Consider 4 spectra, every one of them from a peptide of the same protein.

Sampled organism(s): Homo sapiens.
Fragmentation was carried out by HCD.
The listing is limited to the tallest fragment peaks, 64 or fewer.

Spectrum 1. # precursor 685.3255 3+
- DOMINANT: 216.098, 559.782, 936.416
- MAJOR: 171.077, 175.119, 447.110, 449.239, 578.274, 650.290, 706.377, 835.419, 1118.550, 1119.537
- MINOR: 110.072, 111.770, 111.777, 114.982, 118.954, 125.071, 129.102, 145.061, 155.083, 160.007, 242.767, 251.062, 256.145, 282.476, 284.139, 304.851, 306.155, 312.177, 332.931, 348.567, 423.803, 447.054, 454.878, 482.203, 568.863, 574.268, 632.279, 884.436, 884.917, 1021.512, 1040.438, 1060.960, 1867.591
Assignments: [(175.119, "y1 +R"), (312.177, "y2 +H"), (449.239, "y3 +H"), (578.274, "y4 +E"), (706.377, "y5 +K"), (835.419, "y6 +E"), (1021.512, "y7 +W"), (1118.550, "y8 +P"), (559.782, "y8 2+"), (145.061, "b2 +SG"), (216.098, "b3 +A"), (936.416, "b11"), (574.268, "b7-H2O"), (256.145, "internal PW-CO"), (284.139, "internal PW"), (306.155, "internal PAH"), (110.072, "H immonium")]
Rank 1: SGAAPAHSAADPWEKEHHR
Conf.: 99%

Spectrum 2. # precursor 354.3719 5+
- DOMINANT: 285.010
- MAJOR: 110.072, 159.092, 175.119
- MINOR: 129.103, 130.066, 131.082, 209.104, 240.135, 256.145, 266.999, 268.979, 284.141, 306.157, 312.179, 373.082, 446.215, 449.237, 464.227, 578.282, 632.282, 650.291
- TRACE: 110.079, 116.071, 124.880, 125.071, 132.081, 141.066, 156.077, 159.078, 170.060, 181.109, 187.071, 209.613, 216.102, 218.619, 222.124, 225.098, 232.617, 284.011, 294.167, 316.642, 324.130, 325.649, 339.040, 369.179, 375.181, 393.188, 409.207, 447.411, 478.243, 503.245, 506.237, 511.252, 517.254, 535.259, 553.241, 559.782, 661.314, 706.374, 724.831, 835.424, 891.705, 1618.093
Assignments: [(175.119, "y1 +R"), (312.179, "y2 +H"), (449.237, "y3 +H"), (578.282, "y4 +E"), (706.374, "y5 +K"), (835.424, "y6 +E"), (511.252, "y7 2+ +W"), (559.782, "y8 2+ +P"), (306.157, "b3 +PAH"), (393.188, "b4 +S"), (464.227, "b5 +A"), (232.617, "b5 2+"), (535.259, "b6 +A"), (650.291, "b7 +D"), (325.649, "b7 2+"), (294.167, "y2-H2O"), (409.207, "y6-H2O 2+"), (375.181, "b4-H2O"), (446.215, "b5-H2O"), (517.254, "b6-H2O"), (632.282, "b7-H2O"), (316.642, "b7-H2O 2+"), (131.082, "internal SA-CO"), (141.066, "internal SA-H2O"), (159.078, "internal SA"), (181.109, "internal AH-CO"), (187.071, "internal AD"), (209.104, "internal AH"), (225.098, "internal HS"), (256.145, "internal PW-CO"), (284.141, "internal PW"), (110.072, "H immonium"), (159.092, "W immonium")]
Rank 1: PAHSAADPWEKEHHR
Conf.: 99%

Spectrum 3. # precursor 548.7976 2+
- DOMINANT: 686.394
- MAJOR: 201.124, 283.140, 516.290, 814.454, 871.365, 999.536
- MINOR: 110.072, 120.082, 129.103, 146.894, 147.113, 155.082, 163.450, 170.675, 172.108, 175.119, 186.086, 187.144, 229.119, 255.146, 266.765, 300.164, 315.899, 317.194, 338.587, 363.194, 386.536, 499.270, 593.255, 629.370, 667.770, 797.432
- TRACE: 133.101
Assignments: [(175.119, "y1 +R"), (317.194, "y3 +AA"), (516.290, "y5 +QA"), (629.370, "y6 +L"), (686.394, "y7 +G"), (814.454, "y8 +Q"), (999.536, "y10 +GQ"), (155.082, "b2 +PG"), (283.140, "b3 +Q"), (300.164, "y3-NH3"), (797.432, "y8-NH3"), (255.146, "a3"), (186.086, "internal GQ")]
Rank 1: PGQQGLQAAAR
Conf.: 99%

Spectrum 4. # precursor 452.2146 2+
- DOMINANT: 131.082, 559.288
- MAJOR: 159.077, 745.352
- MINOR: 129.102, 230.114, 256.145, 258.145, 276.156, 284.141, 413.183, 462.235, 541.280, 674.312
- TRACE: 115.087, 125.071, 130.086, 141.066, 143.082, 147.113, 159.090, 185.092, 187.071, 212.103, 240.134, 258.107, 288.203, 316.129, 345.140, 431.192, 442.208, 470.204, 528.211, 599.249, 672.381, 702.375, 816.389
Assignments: [(147.113, "y1 +K"), (276.156, "y2 +E"), (462.235, "y3 +W"), (559.288, "y4 +P"), (674.312, "y5 +D"), (745.352, "y6 +A"), (816.389, "y7 +A"), (159.077, "b2 +SA"), (230.114, "b3 +A"), (345.140, "b4 +D"), (129.102, "y1-H2O"), (130.086, "y1-NH3"), (258.145, "y2-H2O"), (541.280, "y4-H2O"), (141.066, "b2-H2O"), (212.103, "b3-H2O"), (131.082, "a2"), (115.087, "internal AA-CO"), (143.082, "internal AA"), (187.071, "internal AD"), (256.145, "internal PW-CO"), (258.107, "internal AAD"), (284.141, "internal PW"), (316.129, "internal WE"), (413.183, "internal PWE"), (470.204, "internal ADPW"), (528.211, "internal DPWE"), (159.090, "W immonium")]
Rank 1: SAADPWEK
Conf.: 99%

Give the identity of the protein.
Protein PIMREG (PIMREG, Q9BSJ6).

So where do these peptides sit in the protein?
PGQQGLQAAAR (77-87), SGAAPAHSAADPWEKEHHR (144-162), PAHSAADPWEKEHHR (148-162), SAADPWEK (151-158).

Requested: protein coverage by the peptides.
Covered: 30 of 248 residues = 12%.